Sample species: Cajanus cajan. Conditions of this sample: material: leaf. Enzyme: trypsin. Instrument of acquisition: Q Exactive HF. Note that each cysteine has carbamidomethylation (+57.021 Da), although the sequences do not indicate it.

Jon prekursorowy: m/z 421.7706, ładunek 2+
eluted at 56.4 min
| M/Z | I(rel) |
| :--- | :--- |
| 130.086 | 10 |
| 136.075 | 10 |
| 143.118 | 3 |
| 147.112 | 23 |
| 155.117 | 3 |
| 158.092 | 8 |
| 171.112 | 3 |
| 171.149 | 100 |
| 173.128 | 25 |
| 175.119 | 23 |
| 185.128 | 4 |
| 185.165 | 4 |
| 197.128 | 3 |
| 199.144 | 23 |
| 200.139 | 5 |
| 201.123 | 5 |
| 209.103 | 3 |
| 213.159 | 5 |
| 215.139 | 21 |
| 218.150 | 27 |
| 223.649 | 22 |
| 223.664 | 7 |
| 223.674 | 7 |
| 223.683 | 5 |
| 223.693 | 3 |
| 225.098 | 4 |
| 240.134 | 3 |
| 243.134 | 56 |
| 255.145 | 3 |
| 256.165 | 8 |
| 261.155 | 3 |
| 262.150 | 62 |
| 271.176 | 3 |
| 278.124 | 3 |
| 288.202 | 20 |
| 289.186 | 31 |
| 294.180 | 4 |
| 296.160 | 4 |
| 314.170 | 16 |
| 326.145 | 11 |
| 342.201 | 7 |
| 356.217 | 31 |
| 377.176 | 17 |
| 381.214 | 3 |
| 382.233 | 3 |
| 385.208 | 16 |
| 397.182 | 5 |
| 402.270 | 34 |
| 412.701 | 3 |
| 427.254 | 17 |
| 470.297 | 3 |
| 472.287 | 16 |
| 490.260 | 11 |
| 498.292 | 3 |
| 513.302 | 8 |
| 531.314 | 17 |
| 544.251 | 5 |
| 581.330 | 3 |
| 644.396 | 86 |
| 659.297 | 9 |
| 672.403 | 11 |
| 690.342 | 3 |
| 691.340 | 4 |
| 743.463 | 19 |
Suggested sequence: VVLELAAK (confidence 99%)
PTMs: none | Theoretical neutral mass: 841.5273 Da | From protein: aldehyde dehydrogenase (NAD(+)) (KK1_001087, A0A151SJB7) | Residues: 287-294 | Observed mass: 841.527 Da
Assignments:
147.112  y1
218.150  y2
289.186  y3
402.270  y4
531.314  y5
644.396  y6
743.463  y7
199.144  b2
130.086  y1-NH3
200.139  y2-H2O
201.123  y2-NH3
271.176  y3-H2O
513.302  y5-H2O
171.149  a2
185.128  int LA
185.165  int VL-CO
213.159  int VL
215.139  int LE-CO
243.134  int LE
256.165  int LAA
296.160  int ELA-H2O
314.170  int ELA
342.201  int VLE
356.217  int LEL
385.208  int ELAA
427.254  int LELA
Another precursor seems to contribute: TSHAFNILDSR (3+, m/z 420.88): y1 175.119, y2 262.150, b3 326.145, y3 377.176, b4 397.182, y4 490.260, b5 544.251